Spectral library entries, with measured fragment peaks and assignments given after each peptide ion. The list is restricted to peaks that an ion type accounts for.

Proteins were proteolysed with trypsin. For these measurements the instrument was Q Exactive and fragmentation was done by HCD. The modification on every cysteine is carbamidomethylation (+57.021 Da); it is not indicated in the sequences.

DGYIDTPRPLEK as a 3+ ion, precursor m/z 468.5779
1. Masse 129.102, Int. 11 "y1-H2O"
2. Masse 130.086, Int. 13 "y1-NH3"
3. Masse 136.075, Int. 100 "imm Y"
4. Masse 145.060, Int. 10 "a2"
5. Masse 147.113, Int. 12 "y1"
6. Masse 173.055, Int. 7 "b2"
7. Masse 189.086, Int. 5 "int(DT-CO)"
8. Masse 193.097, Int. 8 "int(GY-CO)"
9. Masse 201.123, Int. 6 "int(ID-CO)"
10. Masse 217.081, Int. 3 "int(DT)"
11. Masse 221.092, Int. 2 "int(GY)"
12. Masse 229.117, Int. 9 "int(ID)"
13. Masse 249.159, Int. 11 "int(YI-CO)"
14. Masse 254.160, Int. 3 "int(PR)"
15. Masse 258.144, Int. 6 "y2-H2O"
16. Masse 276.157, Int. 2 "y2"
17. Masse 277.153, Int. 2 "int(YI)"
18. Masse 336.119, Int. 3 "b3"
19. Masse 370.226, Int. 6 "y6²⁺"
20. Masse 420.750, Int. 14 "y7²⁺"
21. Masse 478.262, Int. 11 "y8²⁺"
22. Masse 486.290, Int. 3 "y4"
23. Masse 525.800, Int. 3 "y9-H2O²⁺"
24. Masse 534.805, Int. 13 "y9²⁺"
25. Masse 593.336, Int. 3 "int(PRPLE)"
26. Masse 739.445, Int. 17 "y6"
27. Masse 823.470, Int. 2 "y7-NH3"
28. Masse 840.492, Int. 8 "y7"
29. Masse 937.500, Int. 2 "y8-H2O"
30. Masse 955.519, Int. 15 "y8"
Confidence: firm, 99%

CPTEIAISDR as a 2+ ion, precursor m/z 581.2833
1. Masse 112.087, Int. 6 "imm R-NH3"
2. Masse 133.043, Int. 31 "a1"
3. Masse 157.133, Int. 14 "int(IA-CO)"
4. Masse 158.092, Int. 10 "y1-NH3"
5. Masse 171.113, Int. 11 "int(PT-CO)"
6. Masse 175.119, Int. 86 "y1"
7. Masse 185.129, Int. 7 "int(IA)"
8. Masse 199.107, Int. 14 "int(PT)"
9. Masse 203.102, Int. 9 "int(TE-CO)"
10. Masse 213.088, Int. 7 "int(TE-H2O)"
11. Masse 230.095, Int. 16 "a2"
12. Masse 231.098, Int. 17 "int(TE)"
13. Masse 240.080, Int. 12 "b2-H2O"
14. Masse 258.090, Int. 26 "b2"
15. Masse 310.141, Int. 8 "int(PTE-H2O)"
16. Masse 328.150, Int. 12 "int(PTE)"
17. Masse 341.128, Int. 10 "b3-H2O"
18. Masse 359.135, Int. 23 "b3"
19. Masse 360.150, Int. 13 "y3-NH3"
20. Masse 377.177, Int. 29 "y3"
21. Masse 415.221, Int. 5 "int(TEIA)"
22. Masse 470.169, Int. 8 "b4-H2O"
23. Masse 488.181, Int. 19 "b4"
24. Masse 490.261, Int. 32 "y4"
25. Masse 501.265, Int. 17 "y9²⁺"
26. Masse 561.298, Int. 100 "y5"
27. Masse 572.276, Int. 39 "parent-H2O²⁺"
28. Masse 601.261, Int. 6 "b5"
29. Masse 674.383, Int. 72 "y6"
30. Masse 785.406, Int. 7 "y7-H2O"
31. Masse 803.424, Int. 51 "y7"
32. Masse 886.464, Int. 9 "y8-H2O"
33. Masse 904.472, Int. 73 "y8"
34. Masse 1001.524, Int. 16 "y9"
Confidence: firm, 99%

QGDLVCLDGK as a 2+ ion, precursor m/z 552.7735
1. Masse 129.102, Int. 36 "y1-H2O"
2. Masse 130.086, Int. 13 "y1-NH3"
3. Masse 133.043, Int. 10 "imm C(cam)"
4. Masse 147.113, Int. 20 "y1"
5. Masse 158.092, Int. 11 "a2"
6. Masse 168.076, Int. 15 "b2-H2O"
7. Masse 169.061, Int. 15 "b2-NH3"
8. Masse 186.087, Int. 12 "b2"
9. Masse 186.123, Int. 13 "y2-H2O"
10. Masse 187.108, Int. 7 "y2-NH3"
11. Masse 201.123, Int. 15 "int(DL-CO)"
12. Masse 204.134, Int. 88 "y2"
13. Masse 229.118, Int. 8 "int(DL)"
14. Masse 246.127, Int. 13 "int(CL-CO)"
15. Masse 260.105, Int. 11 "int(VC)"
16. Masse 274.123, Int. 10 "int(CL)"
17. Masse 283.103, Int. 23 "b3-H2O"
18. Masse 284.086, Int. 19 "b3-NH3"
19. Masse 301.113, Int. 12 "b3"
20. Masse 301.151, Int. 7 "y3-H2O"
21. Masse 319.161, Int. 65 "y3"
22. Masse 389.149, Int. 23 "int(CLD)"
23. Masse 396.185, Int. 18 "b4-H2O"
24. Masse 397.170, Int. 26 "b4-NH3"
25. Masse 432.244, Int. 29 "y4"
26. Masse 446.169, Int. 6 "int(CLDG)"
27. Masse 488.213, Int. 9 "int(DLVC)"
28. Masse 495.256, Int. 22 "b5-H2O"
29. Masse 543.765, Int. 35 "parent-H2O²⁺"
30. Masse 574.262, Int. 7 "y5-H2O"
31. Masse 575.250, Int. 10 "y5-NH3"
32. Masse 592.275, Int. 100 "y5"
33. Masse 655.284, Int. 8 "b6-H2O"
34. Masse 691.344, Int. 51 "y6"
35. Masse 804.421, Int. 9 "y7"
36. Masse 883.395, Int. 25 "b8-H2O"
37. Masse 919.446, Int. 11 "y8"
38. Masse 976.470, Int. 9 "y9"
Confidence: firm, 99%